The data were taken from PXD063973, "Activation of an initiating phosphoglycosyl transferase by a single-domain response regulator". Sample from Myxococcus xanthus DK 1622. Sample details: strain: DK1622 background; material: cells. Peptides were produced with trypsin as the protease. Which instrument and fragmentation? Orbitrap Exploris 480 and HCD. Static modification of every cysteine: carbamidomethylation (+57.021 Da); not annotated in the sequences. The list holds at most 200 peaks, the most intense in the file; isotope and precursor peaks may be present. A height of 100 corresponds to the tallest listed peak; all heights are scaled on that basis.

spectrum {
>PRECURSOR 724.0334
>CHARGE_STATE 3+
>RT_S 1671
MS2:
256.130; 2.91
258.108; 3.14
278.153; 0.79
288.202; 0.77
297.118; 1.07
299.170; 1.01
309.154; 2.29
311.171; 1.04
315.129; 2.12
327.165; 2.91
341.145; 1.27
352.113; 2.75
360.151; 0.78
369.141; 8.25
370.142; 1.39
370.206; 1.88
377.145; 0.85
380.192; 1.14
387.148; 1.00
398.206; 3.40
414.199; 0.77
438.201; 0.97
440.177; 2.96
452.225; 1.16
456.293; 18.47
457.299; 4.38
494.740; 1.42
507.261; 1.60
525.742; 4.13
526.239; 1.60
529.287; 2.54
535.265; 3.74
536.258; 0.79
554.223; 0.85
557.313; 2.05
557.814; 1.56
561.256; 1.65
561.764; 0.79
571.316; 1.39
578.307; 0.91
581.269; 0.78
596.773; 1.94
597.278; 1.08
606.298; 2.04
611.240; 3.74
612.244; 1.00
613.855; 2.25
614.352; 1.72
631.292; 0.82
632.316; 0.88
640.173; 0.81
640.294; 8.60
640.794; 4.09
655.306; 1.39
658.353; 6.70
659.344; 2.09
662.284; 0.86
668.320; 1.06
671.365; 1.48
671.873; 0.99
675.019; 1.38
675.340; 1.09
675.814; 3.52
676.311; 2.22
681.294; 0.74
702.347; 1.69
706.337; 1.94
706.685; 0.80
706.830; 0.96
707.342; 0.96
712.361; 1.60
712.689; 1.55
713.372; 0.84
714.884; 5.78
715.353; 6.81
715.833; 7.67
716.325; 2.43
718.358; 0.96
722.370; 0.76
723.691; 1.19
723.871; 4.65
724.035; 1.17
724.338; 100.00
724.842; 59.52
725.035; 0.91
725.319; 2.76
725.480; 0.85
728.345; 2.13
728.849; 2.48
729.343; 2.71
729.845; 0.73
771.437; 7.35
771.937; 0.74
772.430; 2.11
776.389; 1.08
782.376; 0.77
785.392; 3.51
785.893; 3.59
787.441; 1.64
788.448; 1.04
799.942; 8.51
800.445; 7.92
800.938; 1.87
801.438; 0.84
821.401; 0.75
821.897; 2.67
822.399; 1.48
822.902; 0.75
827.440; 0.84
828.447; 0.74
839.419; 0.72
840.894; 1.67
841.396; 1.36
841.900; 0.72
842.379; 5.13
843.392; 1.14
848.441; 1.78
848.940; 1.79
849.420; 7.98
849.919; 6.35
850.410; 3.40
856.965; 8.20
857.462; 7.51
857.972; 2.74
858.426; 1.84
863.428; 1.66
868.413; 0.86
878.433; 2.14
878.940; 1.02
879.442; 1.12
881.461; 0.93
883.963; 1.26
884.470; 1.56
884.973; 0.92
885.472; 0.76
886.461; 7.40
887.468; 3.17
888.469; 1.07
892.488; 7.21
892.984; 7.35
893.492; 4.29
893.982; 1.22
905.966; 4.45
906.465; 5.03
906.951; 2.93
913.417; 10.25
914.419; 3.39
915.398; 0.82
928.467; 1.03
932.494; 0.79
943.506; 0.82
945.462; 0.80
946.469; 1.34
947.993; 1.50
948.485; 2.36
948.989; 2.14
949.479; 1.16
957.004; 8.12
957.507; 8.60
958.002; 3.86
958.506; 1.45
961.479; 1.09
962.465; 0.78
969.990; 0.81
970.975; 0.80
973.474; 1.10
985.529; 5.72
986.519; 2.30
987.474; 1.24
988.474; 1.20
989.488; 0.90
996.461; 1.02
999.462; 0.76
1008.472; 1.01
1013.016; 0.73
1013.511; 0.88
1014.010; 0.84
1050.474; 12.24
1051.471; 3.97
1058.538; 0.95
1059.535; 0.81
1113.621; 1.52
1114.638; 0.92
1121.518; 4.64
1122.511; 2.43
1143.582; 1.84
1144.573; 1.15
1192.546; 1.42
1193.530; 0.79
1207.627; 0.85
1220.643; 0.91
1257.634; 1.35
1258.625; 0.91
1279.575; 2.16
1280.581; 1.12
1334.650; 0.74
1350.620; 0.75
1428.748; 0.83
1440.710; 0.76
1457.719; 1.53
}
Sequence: EQEANGLSDLKVDISDPALR, 90%
Mods: none; Share of listed intensity explained: 30%; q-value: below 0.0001; Neutral mass: 2169.078 Da; Order taken from the database: E1-Q2, G6-L7, P17-A18, L19-R20
Peaks accounted for: 288.202 -> y2, 456.293 -> y4, 571.316 -> y5, 658.353 -> y6, 771.437 -> y7, 886.461 -> y8, 985.529 -> y9, 1113.621 -> y10, 557.313 -> y10++, 613.855 -> y11++, 671.365 -> y12++, 1428.748 -> y13, 714.884 -> y13++, 799.942 -> y15++, 856.965 -> y16++, 892.488 -> y17++, 957.004 -> y18++, 258.108 -> b2, 387.148 -> b3, 848.441 -> y16-NH3++, 883.963 -> y17-NH3++, 947.993 -> y18-H2O++, 948.485 -> y18-NH3++, 369.141 -> b3-H2O, 440.177 -> b4-H2O, 554.223 -> b5-H2O, 611.240 -> b6-H2O, 718.358 -> prec-NH3+++, 724.035 -> prec+++, 297.118 -> internal EAN-H2O, 315.129 -> internal EAN, 370.142 -> b3-H2O isotope, 457.299 -> y4 isotope, 557.814 -> y10++ isotope, 612.244 -> b6-H2O isotope, 614.352 -> y11++ isotope, 671.873 -> y12++ isotope, 800.445 -> y15++ isotope, 848.940 -> y16-NH3++ isotope, 857.462 -> y16++ isotope, 884.470 -> y17-NH3++ isotope, 884.973 -> y17-NH3++ 2nd isotope, 885.472 -> y17-NH3++ 3rd isotope, 887.468 -> y8 isotope, 888.469 -> y8 2nd isotope, 892.984 -> y17++ isotope, 893.492 -> y17++ 2nd isotope, 948.989 -> y18-NH3++ isotope, 957.507 -> y18++ isotope, 958.002 -> y18++ 2nd isotope, 958.506 -> y18++ 3rd isotope